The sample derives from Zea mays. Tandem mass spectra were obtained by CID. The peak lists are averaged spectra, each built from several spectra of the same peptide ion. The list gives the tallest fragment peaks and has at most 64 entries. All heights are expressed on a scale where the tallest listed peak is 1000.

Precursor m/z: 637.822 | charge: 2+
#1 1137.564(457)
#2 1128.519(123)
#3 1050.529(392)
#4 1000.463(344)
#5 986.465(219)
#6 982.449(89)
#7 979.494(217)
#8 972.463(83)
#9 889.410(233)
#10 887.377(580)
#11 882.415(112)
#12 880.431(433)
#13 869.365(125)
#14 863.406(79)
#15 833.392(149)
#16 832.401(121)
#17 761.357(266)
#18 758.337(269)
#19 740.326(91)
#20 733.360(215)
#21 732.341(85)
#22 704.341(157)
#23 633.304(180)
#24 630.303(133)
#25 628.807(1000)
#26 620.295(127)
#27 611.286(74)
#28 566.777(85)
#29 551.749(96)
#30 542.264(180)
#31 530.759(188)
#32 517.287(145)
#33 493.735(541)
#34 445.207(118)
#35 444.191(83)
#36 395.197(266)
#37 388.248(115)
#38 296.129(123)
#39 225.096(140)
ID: HSAVFSEELQK, probability 0.99
Mods: none
Cleavages seen: 9 of 10
Order taken from the database: S6-E7
Annotation: 225.096 b(2), 296.129 b(3), 388.248 y(3), 395.197 b(4), 444.191 b(8)(2+), 517.287 y(4), 542.264 b(5), 611.286 b(6)-H2O, 628.807 parent-H2O(2+), 733.360 y(6), 740.326 b(7)-H2O, 758.337 b(7), 863.406 y(7)-NH3, 869.365 b(8)-H2O, 880.431 y(7), 887.377 b(8), 972.463 a(9), 979.494 y(8), 982.449 b(9)-H2O, 1000.463 b(9), 1050.529 y(9), 1128.519 b(10), 1137.564 y(10)